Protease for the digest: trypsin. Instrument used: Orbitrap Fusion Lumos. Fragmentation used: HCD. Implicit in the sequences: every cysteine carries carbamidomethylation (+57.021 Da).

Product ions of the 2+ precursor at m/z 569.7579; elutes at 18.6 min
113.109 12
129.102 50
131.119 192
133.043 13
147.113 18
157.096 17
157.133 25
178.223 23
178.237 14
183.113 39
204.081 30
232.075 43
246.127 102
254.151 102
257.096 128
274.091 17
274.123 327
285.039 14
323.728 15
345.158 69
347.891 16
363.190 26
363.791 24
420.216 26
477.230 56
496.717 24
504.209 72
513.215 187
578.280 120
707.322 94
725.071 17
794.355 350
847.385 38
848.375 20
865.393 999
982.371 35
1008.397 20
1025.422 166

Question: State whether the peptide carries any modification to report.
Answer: Nope.

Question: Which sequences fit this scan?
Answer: LCASETGGSEK (confident, 99%)

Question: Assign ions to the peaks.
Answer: y1-H2O 129.102 | imm C(cam) 133.043 | y1 147.113 | internal CA-CO 204.081 | internal CA 232.075 | a2 246.127 | b2 274.123 | b3 345.158 | y3 363.190 | y5 477.230 | y10-H2O^2 504.209 | y10^2 513.215 | y6 578.280 | y7 707.322 | y8 794.355 | y9-H2O 847.385 | y9 865.393 | y10-NH3 1008.397 | y10 1025.422

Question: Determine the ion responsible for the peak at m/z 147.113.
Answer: Identity of m/z 147.113: y1 - the last residue (K), charge 1+.